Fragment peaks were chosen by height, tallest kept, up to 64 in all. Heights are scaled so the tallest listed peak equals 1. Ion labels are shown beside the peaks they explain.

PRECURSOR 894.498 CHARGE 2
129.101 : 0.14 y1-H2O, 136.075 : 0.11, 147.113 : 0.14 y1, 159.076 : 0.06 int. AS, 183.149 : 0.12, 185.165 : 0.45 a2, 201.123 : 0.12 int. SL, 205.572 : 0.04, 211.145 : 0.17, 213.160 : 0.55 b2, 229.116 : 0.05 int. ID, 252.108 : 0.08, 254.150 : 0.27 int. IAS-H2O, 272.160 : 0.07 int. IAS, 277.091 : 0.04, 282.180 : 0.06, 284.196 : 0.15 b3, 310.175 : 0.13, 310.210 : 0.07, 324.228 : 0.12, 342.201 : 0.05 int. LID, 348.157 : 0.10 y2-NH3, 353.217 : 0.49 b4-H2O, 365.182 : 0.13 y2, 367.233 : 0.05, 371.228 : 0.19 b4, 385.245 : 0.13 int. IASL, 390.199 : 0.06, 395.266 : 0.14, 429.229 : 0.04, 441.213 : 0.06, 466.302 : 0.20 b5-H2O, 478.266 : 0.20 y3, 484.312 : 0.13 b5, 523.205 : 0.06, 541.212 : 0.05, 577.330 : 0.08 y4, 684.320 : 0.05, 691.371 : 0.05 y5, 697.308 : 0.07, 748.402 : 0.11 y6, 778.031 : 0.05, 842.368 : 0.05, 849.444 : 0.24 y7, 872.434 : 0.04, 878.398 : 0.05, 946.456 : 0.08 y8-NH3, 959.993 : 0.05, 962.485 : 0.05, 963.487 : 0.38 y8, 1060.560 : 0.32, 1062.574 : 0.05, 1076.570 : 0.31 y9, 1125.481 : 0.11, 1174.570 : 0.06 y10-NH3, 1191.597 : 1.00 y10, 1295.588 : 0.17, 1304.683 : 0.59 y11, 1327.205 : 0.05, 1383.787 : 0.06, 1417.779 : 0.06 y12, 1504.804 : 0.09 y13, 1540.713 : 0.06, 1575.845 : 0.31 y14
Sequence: VIASLIDLNTGNVLW[Dioxidation]K
Probability correct: 0.90
Alternative assignments: none
Chemical formula: C81H134N20O25; Intensity explained: 73%; Protein match: Outer membrane protein assembly factor BamB, contains PQQ-like beta-propeller repeat (SAMN05444388_103221, A0A1M5KWL2); Residues: 152-167; Organism: Flavobacterium johnsoniae; Order not shown by the fragments: V1-I2

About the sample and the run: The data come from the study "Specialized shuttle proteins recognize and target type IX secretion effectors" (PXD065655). Material from Flavobacterium johnsoniae was analysed. Conditions of this sample: strain: CJ1827 (streptomycin-resistant derivative of ATCC 17061); material: cell lysate; medium: Casitone Yeast Extract (CYE); extract: anti-GFP co-immunoprecipitation after DSSO cross-linking. The proteins underwent trypsin digestion. Measured on Q Exactive Plus. Note that fragments of known charge are reported as if singly charged.